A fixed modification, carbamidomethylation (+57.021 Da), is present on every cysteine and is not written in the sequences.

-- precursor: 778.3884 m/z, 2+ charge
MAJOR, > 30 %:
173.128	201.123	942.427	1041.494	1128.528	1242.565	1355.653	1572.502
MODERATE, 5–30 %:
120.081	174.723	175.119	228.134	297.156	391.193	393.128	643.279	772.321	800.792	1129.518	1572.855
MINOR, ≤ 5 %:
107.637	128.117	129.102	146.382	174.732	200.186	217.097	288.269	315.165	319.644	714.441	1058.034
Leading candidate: TVLNSVGIEHDSER, probability 99%
Mods: none | Chemical formula: C64H106N20O25 | Theoretical neutral mass: 1554.7638 Da | Error: -1.0 ppm | Share of listed intensity explained: 77% | Bonds covered: 9 of 13 | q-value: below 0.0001 | Measured neutral mass: 1554.762 Da
Peak annotations:
942.427,y8
173.128,a2
201.123,b2
1355.653,y12
1041.494,y9
1128.528,y10
1242.565,y11
772.321,y6
643.279,y5
175.119,y1
391.193,y3
228.134,internal LN
297.156,internal LNS-H2O
315.165,internal LNS

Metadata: This one is from Schistosoma mansoni. Recorded for this sample: material: esophageal fragment of adult worm; time: adult, 45 days after mouse infection. The enzyme used for digestion was trypsin. These spectra were measured on Q Exactive HF.